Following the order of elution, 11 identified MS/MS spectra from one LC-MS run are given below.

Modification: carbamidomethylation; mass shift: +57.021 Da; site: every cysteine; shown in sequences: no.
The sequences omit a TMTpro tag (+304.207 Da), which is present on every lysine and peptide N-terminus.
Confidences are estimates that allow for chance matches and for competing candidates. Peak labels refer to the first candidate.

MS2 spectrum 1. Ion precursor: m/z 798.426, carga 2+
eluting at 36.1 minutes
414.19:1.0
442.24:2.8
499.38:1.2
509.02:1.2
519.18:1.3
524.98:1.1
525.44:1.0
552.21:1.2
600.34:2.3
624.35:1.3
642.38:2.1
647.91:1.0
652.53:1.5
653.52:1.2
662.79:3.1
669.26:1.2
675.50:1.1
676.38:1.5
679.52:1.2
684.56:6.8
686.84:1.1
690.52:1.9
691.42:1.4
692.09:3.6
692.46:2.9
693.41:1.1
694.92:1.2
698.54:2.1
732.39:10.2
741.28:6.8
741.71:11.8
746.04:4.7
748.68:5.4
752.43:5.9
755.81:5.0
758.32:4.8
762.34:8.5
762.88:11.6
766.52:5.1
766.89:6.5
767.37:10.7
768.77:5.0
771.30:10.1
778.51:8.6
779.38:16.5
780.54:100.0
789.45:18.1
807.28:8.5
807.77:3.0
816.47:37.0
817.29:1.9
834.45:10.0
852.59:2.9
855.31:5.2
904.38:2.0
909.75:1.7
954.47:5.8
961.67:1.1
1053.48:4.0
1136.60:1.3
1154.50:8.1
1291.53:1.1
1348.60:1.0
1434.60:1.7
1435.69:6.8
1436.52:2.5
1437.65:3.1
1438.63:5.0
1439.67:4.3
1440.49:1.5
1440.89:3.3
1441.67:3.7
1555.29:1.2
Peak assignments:
692.09  y7
855.31  y8 +Y
954.47  y9 +V
1053.48  y10 +V
1154.50  y11 +T
442.24  b1 +H
642.38  b3 +TV
741.71  b4 +V
904.38  b5 +Y
789.45  precursor-18^2
Rank 1: HTVVYGSSANTR, probability 0.90
Modifications: only the fixed ones
Cleavages seen: 5 of 11

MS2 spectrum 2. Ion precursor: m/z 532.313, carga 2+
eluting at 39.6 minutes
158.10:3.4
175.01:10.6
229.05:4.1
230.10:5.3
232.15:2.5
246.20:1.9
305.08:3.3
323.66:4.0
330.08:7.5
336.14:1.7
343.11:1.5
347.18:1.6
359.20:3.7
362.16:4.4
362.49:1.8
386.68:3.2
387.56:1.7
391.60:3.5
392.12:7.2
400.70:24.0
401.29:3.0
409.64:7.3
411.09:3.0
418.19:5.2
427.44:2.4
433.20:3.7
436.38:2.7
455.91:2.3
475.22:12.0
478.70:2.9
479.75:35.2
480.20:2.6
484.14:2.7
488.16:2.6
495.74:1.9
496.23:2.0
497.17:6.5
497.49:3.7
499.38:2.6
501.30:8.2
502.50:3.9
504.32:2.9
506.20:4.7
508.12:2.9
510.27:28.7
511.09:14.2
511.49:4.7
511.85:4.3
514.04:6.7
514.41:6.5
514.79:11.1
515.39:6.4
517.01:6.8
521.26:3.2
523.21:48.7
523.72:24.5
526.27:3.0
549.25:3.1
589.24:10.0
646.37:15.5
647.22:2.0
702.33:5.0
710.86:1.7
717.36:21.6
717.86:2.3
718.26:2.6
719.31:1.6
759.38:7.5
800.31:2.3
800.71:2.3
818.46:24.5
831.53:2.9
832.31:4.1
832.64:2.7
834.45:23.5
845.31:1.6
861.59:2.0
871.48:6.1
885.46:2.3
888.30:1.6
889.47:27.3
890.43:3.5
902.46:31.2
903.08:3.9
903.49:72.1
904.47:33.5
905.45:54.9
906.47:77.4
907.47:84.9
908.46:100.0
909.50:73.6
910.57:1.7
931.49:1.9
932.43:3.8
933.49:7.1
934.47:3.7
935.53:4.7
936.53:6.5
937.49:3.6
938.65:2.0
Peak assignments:
175.01  y1 +R
347.18  y3 +TA
418.19  y4 +A
589.24  y6 +GN
702.33  y7 +L
362.16  b1 +G
475.22  b2 +L
646.37  b4 +GN
717.36  b5 +A
818.46  b6 +T
889.47  b7 +A
229.05  y2-17
330.08  y3-17
800.31  b6-18
871.48  b7-18
504.32  a3
523.21  precursor-18^2
647.22  b4 iso1
890.43  b7 iso1
Rank 1: GLGNATAR, probability 0.99
Modifications: only the fixed ones
Cleavages seen: 6 of 7

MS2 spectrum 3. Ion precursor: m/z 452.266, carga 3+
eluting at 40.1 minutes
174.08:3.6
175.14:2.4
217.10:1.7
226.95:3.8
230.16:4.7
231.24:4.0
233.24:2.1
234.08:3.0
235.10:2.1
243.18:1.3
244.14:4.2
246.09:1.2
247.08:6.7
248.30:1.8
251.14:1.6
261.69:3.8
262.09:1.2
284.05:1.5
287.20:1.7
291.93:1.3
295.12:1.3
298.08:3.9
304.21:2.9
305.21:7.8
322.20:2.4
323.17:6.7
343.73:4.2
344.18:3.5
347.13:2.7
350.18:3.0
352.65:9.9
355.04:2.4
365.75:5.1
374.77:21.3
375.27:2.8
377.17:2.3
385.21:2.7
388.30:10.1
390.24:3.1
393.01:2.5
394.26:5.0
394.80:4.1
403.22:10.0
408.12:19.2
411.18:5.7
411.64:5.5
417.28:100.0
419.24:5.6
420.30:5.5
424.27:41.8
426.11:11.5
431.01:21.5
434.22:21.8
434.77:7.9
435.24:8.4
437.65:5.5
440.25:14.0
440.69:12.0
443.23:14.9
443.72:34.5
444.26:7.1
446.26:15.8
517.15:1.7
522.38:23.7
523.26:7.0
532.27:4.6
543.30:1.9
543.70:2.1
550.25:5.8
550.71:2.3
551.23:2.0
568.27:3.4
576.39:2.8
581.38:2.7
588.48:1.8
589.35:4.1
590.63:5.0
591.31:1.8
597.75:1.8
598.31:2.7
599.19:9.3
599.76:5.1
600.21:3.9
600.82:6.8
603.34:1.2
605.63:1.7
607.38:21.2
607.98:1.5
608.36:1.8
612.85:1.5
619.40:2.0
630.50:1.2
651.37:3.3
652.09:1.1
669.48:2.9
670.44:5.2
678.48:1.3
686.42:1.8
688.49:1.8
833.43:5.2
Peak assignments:
522.38  y2 +AK
651.37  y3 +E
374.77  y4^2 +P
403.22  y5^2 +G
550.25  b3 +TGS
607.38  b4 +G
352.65  b5^2 +P
833.43  b6 +E
417.28  b6^2
434.22  y1-17
408.12  b6-18^2
443.72  b7-18^2
523.26  y2 iso1
Rank 1: TGSGPEAK, probability 0.95
Modifications: only the fixed ones
Cleavages seen: 4 of 7

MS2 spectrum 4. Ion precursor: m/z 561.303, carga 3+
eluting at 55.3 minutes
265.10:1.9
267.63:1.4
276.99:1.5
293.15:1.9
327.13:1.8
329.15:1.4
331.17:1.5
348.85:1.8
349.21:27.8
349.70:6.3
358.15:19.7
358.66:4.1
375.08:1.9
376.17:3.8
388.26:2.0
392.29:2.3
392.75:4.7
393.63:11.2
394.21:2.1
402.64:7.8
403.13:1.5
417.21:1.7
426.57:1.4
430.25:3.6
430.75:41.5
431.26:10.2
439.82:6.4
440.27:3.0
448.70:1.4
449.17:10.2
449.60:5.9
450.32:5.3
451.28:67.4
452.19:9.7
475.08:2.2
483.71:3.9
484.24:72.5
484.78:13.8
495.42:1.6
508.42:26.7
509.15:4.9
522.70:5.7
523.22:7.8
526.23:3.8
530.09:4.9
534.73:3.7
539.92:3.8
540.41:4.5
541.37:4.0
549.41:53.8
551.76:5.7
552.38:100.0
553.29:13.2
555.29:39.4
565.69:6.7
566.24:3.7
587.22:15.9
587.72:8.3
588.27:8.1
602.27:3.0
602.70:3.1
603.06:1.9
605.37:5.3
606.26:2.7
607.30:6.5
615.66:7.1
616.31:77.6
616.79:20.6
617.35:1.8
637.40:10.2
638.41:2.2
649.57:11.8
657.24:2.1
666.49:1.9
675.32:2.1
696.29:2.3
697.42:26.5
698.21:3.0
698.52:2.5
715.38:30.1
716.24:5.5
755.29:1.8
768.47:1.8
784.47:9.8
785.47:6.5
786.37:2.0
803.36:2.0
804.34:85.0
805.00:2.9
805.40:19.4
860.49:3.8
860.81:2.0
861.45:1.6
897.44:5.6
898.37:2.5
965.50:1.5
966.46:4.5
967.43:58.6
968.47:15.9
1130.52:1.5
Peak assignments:
451.28  y1 +K
552.38  y2 +T
715.38  y3 +Y
358.15  y3^2
439.82  y4^2 +Y
605.37  y7^2 +DSE
376.17  b1 +A
675.32  b4 +PDS
804.34  b5 +E
402.64  b5^2
967.43  b6 +Y
484.24  b6^2
1130.52  b7 +Y
565.69  b7^2
616.31  b8^2 +T
697.42  y3-18
860.49  y4-18
430.75  y4-18^2
393.63  b5-18^2
555.29  precursor-18^3
452.19  y1 iso1
553.29  y2 iso1
716.24  y3 iso1
968.47  b6 iso1
Rank 1: APDSEYYTK, probability 0.99
Modifications: only the fixed ones
Cleavages seen: 7 of 8

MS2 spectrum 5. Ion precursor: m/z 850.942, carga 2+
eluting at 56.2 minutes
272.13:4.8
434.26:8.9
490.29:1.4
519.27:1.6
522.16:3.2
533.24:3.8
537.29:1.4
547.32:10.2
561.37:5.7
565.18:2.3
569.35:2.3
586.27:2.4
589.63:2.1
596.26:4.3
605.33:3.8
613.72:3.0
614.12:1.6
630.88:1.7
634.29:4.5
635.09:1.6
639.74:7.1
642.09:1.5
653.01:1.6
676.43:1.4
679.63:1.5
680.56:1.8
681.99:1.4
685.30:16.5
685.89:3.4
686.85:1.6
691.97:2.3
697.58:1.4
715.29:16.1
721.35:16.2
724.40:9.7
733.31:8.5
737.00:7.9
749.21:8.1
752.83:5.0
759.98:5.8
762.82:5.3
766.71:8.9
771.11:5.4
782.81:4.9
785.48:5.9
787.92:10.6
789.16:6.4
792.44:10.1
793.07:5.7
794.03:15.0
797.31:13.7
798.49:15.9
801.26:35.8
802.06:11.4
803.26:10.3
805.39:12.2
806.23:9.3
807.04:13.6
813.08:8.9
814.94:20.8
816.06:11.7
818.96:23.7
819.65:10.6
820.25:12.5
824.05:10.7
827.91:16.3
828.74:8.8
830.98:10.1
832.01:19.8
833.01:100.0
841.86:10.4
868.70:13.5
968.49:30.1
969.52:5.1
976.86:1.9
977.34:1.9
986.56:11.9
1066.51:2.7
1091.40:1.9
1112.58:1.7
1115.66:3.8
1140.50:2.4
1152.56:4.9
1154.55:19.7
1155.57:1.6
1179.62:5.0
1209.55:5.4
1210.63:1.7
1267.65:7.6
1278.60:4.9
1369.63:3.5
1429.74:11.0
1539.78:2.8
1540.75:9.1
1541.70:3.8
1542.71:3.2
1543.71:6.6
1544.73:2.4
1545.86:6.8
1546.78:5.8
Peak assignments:
272.13  y2 +PR
586.27  y5 +QGE
715.29  y6 +E
1154.55  y10
1267.65  y11 +L
634.29  y11^2
434.26  b1 +E
547.32  b2 +L
986.56  b6
1115.66  b7 +E
1429.74  b10 +QGE
968.49  b6-18
841.86  precursor-18^2
1155.57  y10 iso1
Rank 1: ELPQVDEQGEPR, probability 0.90
Modifications: only the fixed ones
Cleavages seen: 5 of 11

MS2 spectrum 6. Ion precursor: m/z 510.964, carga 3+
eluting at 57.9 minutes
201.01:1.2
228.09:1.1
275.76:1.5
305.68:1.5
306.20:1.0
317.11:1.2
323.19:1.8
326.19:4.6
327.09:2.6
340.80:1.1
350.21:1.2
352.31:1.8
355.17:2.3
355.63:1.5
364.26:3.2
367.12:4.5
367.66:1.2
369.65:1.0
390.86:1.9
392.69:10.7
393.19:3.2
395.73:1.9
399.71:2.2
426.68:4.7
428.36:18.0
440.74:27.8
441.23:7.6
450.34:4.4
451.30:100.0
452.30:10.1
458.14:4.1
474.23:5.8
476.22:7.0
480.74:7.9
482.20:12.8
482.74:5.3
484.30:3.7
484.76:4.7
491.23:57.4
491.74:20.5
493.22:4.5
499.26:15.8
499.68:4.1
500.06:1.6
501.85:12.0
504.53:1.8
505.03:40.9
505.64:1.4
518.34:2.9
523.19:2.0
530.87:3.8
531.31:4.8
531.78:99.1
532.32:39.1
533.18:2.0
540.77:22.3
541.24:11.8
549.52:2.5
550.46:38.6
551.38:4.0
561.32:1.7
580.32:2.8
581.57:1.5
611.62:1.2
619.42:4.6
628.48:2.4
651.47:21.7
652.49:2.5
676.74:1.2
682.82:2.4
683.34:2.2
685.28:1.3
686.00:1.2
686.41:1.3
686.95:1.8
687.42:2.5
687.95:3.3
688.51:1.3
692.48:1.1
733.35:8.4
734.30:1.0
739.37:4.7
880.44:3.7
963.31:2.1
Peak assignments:
451.30  y1 +K
550.46  y2 +V
651.47  y3 +T
326.19  y3^2
399.71  y4^2 +F
619.42  b3 +DAQ
733.35  b4 +N
880.44  b5 +F
440.74  b5^2
491.74  b6^2 +T
540.77  b7^2 +V
482.20  b6-18^2
531.78  b7-18^2
505.03  precursor-18^3
452.30  y1 iso1
551.38  y2 iso1
652.49  y3 iso1
734.30  b4 iso1
Rank 1: DAQNFTVK, probability 0.99
Modifications: only the fixed ones
Cleavages seen: 5 of 7

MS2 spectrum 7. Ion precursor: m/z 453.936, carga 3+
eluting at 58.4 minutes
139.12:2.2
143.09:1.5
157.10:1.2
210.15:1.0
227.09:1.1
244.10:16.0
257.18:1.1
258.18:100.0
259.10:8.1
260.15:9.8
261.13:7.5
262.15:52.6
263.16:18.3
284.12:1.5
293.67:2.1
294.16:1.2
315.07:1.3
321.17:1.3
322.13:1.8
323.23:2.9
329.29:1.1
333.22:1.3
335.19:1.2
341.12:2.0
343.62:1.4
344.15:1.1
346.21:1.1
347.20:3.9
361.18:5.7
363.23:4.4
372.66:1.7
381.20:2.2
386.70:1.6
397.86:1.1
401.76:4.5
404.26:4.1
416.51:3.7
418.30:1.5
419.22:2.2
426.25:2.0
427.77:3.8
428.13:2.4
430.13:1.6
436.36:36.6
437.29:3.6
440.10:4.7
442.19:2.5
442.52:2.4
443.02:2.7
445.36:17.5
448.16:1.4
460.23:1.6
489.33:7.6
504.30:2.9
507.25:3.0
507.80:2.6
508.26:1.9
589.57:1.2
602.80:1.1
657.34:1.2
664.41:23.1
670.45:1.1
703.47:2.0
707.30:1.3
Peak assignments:
347.20  y3 +TAR
703.47  y6 +DQL
436.36  y8^2 +PA
489.33  b2 +AL
507.25  b7^2
Rank 1: ALPADQLTAR, probability 0.90
Modifications: only the fixed ones
Cleavages seen: 3 of 9

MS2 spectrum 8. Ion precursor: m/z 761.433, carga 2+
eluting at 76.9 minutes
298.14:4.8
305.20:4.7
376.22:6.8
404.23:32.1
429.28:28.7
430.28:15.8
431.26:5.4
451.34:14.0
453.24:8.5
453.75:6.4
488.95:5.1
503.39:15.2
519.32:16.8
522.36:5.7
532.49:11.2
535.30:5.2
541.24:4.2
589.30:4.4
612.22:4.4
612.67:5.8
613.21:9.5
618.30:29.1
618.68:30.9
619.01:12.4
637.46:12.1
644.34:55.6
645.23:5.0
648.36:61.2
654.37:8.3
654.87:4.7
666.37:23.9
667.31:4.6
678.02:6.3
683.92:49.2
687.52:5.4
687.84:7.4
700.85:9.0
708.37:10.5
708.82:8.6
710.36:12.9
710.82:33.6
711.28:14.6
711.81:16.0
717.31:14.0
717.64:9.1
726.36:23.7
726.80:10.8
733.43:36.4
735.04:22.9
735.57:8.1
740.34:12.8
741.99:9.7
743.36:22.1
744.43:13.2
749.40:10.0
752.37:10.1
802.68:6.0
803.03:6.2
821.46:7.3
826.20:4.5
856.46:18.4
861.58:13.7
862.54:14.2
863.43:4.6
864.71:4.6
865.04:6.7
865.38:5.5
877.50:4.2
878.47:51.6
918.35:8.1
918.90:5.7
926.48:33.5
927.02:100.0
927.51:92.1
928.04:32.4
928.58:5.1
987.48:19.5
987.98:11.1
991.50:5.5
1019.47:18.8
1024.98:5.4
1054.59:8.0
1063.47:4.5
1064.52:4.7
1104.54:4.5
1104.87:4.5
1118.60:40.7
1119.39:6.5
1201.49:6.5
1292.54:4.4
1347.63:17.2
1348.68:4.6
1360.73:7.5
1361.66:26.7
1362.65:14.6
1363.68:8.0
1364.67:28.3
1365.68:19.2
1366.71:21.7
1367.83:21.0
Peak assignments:
644.34  y6
856.46  y8 +PD
1019.47  y9 +Y
1118.60  y10 +V
404.23  b1 +V
503.39  b2 +V
666.37  b3 +Y
878.47  b5 +PD
991.50  b6 +L
1104.54  b7 +I
1347.63  b10 +GAD
648.36  b3-18
376.22  a1
752.37  precursor-18^2
645.23  y6 iso1
667.31  b3 iso1
1348.68  b10 iso1
Rank 1: VVYPDLIGADR, probability 0.99
Modifications: only the fixed ones
Cleavages seen: 7 of 10

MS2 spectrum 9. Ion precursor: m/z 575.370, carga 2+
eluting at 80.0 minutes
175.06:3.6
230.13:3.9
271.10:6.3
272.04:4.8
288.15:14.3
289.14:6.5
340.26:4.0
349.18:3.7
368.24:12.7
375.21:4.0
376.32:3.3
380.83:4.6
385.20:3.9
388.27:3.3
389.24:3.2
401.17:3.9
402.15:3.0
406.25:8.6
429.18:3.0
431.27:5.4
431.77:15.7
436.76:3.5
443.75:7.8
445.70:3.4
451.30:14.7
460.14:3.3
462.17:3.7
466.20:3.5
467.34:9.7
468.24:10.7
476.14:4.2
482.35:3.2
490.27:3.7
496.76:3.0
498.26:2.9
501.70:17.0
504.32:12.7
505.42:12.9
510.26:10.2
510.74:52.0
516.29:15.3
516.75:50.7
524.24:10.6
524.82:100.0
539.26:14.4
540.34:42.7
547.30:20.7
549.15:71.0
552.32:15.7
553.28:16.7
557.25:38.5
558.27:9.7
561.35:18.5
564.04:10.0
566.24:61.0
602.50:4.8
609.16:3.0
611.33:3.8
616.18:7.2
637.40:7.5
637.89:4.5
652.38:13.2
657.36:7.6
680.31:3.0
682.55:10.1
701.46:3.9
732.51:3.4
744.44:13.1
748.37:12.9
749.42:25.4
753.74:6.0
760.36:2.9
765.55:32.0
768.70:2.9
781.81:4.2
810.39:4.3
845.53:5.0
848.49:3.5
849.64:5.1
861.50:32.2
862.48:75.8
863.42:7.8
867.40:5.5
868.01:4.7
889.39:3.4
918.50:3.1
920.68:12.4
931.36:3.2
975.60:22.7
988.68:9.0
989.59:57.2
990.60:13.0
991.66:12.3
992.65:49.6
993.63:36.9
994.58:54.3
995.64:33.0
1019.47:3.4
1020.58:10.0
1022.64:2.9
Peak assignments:
175.06  y1 +R
288.15  y2 +L
385.20  y3 +P
498.26  y4 +L
611.33  y5 +L
682.55  y6 +A
468.24  b1 +Y
539.26  b2 +A
652.38  b3 +L
765.55  b4 +L
862.48  b5 +P
975.60  b6 +L
368.24  y3-17
566.24  precursor-18^2
863.42  b5 iso1
Rank 1: YALLPLR, probability 0.90
Modifications: only the fixed ones
Cleavages seen: 6 of 6

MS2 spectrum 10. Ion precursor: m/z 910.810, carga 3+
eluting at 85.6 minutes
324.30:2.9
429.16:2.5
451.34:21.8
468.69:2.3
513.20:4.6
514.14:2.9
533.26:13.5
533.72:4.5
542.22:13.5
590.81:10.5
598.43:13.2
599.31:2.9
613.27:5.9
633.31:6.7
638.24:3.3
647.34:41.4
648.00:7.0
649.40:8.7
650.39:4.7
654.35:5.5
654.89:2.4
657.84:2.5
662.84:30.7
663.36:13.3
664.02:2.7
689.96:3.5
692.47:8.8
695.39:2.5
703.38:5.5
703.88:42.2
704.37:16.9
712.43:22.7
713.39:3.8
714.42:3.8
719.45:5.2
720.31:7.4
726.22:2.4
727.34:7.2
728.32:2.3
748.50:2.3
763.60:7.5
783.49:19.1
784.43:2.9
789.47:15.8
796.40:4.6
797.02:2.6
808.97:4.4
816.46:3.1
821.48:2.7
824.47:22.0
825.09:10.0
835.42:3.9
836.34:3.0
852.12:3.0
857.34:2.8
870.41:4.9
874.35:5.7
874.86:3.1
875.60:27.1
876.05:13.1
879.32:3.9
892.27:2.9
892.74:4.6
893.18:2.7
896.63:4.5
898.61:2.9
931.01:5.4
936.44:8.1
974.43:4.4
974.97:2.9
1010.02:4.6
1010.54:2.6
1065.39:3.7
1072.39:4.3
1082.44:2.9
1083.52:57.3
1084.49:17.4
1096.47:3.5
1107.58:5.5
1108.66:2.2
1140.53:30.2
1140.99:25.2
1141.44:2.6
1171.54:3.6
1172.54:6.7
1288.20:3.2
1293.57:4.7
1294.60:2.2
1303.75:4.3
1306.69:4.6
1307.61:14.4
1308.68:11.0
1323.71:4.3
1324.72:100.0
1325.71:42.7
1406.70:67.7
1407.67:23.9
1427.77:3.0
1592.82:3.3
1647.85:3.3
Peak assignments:
451.34  y1 +K
598.43  y2 +F
712.43  y3 +N
783.49  y4 +A
896.63  y5 +L
1324.72  y9
662.84  y9^2
719.45  y10^2 +I
1647.85  y12 +PL
824.47  y12^2
720.31  b4
835.42  b5 +D
936.44  b6 +T
1083.52  b7 +M[Oxidation]
542.22  b7^2
590.81  b8^2 +P
1293.57  b9 +L
647.34  b9^2
1406.70  b10 +I
703.88  b10^2
1010.02  b16^2
1140.53  b18^2 +NF
1306.69  y9-18
1307.61  y9-17
703.38  b4-17
692.47  a4
599.31  y2 iso1
713.39  y3 iso1
784.43  y4 iso1
1084.49  b7 iso1
1294.60  b9 iso1
1308.68  y9-17 iso1
1325.71  y9 iso1
1407.67  b10 iso1
Rank 1: SDNVDTM[Oxidation]PLIPDSELANFK, probability 0.99
Modifications: oxidation on M7
Cleavages seen: 12 of 18

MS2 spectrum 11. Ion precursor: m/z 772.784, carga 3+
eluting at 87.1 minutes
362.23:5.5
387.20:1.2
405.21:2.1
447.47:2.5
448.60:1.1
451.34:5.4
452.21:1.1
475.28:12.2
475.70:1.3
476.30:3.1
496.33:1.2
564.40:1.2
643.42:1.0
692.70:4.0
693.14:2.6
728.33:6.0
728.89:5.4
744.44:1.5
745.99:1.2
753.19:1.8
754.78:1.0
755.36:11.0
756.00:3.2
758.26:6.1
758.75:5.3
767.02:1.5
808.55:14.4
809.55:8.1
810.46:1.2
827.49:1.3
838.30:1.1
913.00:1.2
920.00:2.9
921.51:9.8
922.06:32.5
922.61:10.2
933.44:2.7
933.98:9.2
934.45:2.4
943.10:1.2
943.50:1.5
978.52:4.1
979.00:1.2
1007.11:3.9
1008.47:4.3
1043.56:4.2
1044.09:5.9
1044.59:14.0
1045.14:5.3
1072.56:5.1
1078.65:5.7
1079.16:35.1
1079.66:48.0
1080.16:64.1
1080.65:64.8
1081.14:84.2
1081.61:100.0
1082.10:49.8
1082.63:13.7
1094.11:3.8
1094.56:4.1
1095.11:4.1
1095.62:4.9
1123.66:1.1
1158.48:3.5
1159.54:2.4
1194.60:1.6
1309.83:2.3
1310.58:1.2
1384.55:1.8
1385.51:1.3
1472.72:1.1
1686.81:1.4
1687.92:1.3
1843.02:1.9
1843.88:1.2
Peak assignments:
451.34  y1 +K
808.55  y4 +PFL
921.51  y13^2
978.52  y14^2 +L
362.23  b1 +G
475.28  b2 +L
1008.47  b7
1194.60  b8 +W
755.36  b11^2 +ASR
933.98  b14^2 +PFL
447.47  a2
452.21  y1 iso1
809.55  y4 iso1
Rank 1: GLPATTYWASRPFLK, probability 0.90
Modifications: only the fixed ones
Cleavages seen: 6 of 14

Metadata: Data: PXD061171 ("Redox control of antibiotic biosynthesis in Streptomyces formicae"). Origin (species): Streptomyces formicae. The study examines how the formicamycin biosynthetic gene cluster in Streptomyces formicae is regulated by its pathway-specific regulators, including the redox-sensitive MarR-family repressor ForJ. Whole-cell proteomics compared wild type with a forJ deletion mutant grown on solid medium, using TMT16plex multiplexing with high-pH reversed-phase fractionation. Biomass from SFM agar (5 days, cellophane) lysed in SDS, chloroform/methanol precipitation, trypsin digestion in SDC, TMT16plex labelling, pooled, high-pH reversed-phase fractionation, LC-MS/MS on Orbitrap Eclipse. Experimental condition: material: whole-cell biomass; medium: SFM agar; time: 5 days growth. enzyme=trypsin. The instrument was Orbitrap Eclipse, and the fragmentation method was CID. MS2 resolution: low (0.5 m/z tolerance).